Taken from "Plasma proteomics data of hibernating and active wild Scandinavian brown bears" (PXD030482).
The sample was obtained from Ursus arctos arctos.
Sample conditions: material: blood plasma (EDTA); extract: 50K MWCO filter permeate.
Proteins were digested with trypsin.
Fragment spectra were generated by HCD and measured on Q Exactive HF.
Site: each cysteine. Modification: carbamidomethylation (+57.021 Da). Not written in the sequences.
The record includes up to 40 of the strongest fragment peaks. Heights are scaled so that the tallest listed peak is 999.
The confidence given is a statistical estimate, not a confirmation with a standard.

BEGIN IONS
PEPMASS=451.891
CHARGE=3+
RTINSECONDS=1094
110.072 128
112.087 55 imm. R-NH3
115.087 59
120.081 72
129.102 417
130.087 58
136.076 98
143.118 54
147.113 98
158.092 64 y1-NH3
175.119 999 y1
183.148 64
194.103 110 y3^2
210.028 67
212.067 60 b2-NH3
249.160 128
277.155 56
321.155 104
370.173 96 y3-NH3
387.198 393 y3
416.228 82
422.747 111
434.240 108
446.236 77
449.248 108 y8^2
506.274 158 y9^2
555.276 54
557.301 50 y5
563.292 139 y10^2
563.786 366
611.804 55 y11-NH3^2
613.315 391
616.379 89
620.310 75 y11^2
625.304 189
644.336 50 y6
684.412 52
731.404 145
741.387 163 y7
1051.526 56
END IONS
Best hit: NNNNRPSGIPDR (prob. 0.99)
Elemental formula: C53H88N22O20; Theoretical neutral mass: 1352.6545 Da; Backbone bonds with an ion: 9 of 11; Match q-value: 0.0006; Peptide ends: one end was not made by the enzyme; Residues the ladder does not order: G8-I9, P10-D11